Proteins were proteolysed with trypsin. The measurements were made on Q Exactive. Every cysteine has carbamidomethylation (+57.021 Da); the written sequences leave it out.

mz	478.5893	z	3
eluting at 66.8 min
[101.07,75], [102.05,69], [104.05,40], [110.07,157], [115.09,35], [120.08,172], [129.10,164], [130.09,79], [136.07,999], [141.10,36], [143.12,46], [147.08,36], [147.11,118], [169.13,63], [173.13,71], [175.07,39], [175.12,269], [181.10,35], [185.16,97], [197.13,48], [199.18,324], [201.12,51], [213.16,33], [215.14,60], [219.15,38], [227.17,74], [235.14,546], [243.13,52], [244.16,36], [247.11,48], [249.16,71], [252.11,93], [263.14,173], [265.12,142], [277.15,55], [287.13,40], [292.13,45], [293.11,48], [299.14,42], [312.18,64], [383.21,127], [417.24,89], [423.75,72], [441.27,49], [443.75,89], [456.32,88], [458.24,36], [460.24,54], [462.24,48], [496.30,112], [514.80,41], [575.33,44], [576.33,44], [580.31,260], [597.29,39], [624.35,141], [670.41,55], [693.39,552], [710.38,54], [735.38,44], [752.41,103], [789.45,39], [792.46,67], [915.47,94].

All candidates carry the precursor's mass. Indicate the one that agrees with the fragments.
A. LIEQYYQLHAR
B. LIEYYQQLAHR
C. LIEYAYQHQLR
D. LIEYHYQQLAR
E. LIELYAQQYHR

Answer B: LIEYYQQLAHR. Looking at matched b and y ions, we get 5 for A, 9 for B, 4 for C, 4 for D and 3 for E.

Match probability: 0.99
Peak annotations: 101.07 (imm. Q); 102.05 (imm. E); 110.07 (imm. H); 136.07 (imm. Y); 175.12 (y1); 199.18 (a2); 227.17 (b2); 312.18 (y2); 383.21 (y3); 458.24 (y7++); 496.30 (y4); 624.35 (y5); 735.38 (y6-NH3); 752.41 (y6); 915.47 (y7)